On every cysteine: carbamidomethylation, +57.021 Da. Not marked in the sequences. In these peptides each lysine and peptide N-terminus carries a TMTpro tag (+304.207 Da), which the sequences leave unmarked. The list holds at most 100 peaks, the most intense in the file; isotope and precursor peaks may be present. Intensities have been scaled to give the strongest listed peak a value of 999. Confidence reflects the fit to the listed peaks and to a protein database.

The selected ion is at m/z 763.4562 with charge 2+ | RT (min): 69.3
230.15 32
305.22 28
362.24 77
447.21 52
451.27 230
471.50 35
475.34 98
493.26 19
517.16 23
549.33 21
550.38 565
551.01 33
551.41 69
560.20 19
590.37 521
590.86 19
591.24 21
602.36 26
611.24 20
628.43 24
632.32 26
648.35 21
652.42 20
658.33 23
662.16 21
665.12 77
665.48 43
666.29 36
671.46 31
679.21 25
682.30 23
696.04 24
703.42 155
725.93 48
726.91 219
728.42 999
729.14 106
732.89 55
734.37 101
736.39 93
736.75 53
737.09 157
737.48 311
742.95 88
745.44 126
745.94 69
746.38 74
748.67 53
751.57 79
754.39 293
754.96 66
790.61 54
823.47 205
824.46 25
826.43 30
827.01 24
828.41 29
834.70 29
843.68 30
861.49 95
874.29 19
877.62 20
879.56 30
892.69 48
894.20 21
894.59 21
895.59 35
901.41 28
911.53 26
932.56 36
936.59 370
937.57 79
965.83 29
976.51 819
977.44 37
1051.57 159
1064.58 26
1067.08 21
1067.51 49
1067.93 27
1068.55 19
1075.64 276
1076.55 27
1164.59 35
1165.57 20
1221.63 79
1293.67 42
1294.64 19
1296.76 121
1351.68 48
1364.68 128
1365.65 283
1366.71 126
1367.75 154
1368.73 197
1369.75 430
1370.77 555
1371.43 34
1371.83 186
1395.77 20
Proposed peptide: GIDLSADVK [0.99]
PTMs: only the fixed ones; Molecular formula: C55[13C]14H118N12[15N]4O21; Intensity explained: 40%; Cleavages seen: 8 of 8; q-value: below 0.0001; Measured neutral mass: 1524.898 Da; Residues the ladder does not order: none
Marked peaks: 362.24 b1 | 451.27 y1 | 475.34 b2 | 550.38 y2 | 590.37 b3 | 648.35 y3-NH3 | 665.48 y3 | 703.42 b4 | 736.39 y4 | 754.39 prec-H2O++ | 823.47 y5 | 824.46 y5 13C | 861.49 b6 | 936.59 y6 | 937.57 y6 13C | 976.51 b7 | 977.44 b7 13C | 1051.57 y7 | 1075.64 b8 | 1076.55 b8 13C | 1164.59 y8 | 1165.57 y8 13C

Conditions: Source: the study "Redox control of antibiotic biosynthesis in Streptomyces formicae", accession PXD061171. The specimen is from Streptomyces formicae. Cleavage enzyme: trypsin. Instrument: Orbitrap Eclipse, CID. Low-resolution MS/MS; allow 0.5 m/z on fragment masses.